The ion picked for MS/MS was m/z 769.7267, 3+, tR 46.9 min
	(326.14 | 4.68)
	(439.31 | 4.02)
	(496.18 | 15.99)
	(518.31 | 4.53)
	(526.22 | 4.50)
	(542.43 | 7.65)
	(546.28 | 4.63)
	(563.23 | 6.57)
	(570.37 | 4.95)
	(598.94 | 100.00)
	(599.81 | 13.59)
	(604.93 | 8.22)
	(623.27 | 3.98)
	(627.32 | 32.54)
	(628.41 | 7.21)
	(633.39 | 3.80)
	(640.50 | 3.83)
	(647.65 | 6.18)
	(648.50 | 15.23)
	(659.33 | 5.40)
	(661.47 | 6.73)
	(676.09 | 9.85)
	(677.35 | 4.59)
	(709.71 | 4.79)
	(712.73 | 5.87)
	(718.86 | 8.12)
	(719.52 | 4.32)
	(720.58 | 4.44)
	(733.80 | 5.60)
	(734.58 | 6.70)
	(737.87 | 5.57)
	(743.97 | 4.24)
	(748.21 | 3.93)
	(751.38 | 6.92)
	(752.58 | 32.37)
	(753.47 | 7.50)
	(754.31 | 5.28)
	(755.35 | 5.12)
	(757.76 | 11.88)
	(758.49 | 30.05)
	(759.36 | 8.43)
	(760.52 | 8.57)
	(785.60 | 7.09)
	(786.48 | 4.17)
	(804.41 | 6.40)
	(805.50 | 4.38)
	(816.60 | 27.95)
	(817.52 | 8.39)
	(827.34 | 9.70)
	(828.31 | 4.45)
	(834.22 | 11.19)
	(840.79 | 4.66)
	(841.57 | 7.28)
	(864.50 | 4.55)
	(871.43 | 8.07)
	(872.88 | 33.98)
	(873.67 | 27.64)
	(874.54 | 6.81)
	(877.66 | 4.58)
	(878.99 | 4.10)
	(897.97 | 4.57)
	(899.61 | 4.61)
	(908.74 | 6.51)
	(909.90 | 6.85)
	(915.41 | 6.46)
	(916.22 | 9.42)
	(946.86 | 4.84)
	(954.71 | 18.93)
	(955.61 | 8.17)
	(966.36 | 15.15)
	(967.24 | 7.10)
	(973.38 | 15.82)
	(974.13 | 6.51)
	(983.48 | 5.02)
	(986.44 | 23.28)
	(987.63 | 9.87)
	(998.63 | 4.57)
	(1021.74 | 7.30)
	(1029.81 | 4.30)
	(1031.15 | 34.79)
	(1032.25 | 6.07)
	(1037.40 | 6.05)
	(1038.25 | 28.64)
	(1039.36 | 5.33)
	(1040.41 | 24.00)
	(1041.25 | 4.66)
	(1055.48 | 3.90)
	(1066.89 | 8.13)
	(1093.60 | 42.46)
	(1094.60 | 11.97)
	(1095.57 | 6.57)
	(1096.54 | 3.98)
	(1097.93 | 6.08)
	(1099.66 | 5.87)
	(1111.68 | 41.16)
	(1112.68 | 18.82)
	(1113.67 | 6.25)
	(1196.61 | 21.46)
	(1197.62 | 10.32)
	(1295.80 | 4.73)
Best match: LDGNYLKPPIPLDLMMC(pam)FR (confidence 70%); or something else (confidence 30%)
Measured neutral mass: 2306.158 Da
Ion assignments:
496.18: y3
627.32: y4
758.49: y5
871.43: y6
986.44: y7
1099.66: y8
1196.61: y9
598.94: y9++
752.58: y12++
816.60: y13++
872.88: y14++
954.71: y15++
1040.41: y17++
563.23: b5
804.41: b7
998.63: b9
1111.68: b10
604.93: b11++
661.47: b12++
718.86: b13++
1066.89: b18++
1031.15: y17-H2O++
546.28: b5-NH3
659.33: b6-NH3
1093.60: b10-H2O
628.41: y4 13C
759.36: y5 13C
987.63: y7 13C
1094.60: b10-H2O 13C
1112.68: b10 13C
1197.62: y9 13C

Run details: The sample material stems from Homo sapiens. Conditions of this sample: clinical group: herniated disc. Digest: trypsin. These are CID spectra acquired on LTQ Orbitrap Velos. MS2 resolution: low (0.5 m/z tolerance).